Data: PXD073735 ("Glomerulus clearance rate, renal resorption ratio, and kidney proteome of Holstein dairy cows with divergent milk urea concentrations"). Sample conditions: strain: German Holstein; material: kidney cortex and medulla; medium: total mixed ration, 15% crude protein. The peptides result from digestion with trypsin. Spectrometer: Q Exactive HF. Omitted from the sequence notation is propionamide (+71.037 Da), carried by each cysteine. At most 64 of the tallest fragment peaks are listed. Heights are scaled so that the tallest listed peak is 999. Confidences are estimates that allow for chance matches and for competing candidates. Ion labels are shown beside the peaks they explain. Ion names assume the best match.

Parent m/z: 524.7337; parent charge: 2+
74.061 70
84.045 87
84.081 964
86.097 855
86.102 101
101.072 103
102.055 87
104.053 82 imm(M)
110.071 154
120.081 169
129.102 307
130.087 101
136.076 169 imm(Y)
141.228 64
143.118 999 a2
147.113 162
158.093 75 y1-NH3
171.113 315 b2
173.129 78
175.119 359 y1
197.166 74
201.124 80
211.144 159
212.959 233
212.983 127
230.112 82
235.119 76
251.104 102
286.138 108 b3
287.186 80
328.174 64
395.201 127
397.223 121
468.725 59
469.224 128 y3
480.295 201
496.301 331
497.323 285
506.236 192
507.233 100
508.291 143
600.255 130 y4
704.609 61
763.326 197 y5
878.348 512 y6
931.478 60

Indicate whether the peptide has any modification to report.
No, nothing to report.

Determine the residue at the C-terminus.
R = arginine.

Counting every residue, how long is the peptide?
Length: 8 residues.

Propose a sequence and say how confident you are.
AVDYMYMR, 99%

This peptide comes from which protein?
Prostaglandin reductase-3 (PTGR3, Q24K16), residues 352 to 359.

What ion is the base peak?
At m/z 143.118 the ion is a2, which denotes the first 2 residues (AV), charge 1+, minus CO.

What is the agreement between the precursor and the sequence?
Since the calculated m/z is 524.7332, the error works out to +1.0 ppm.

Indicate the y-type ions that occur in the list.
y1, y3, y4, y5 and y6.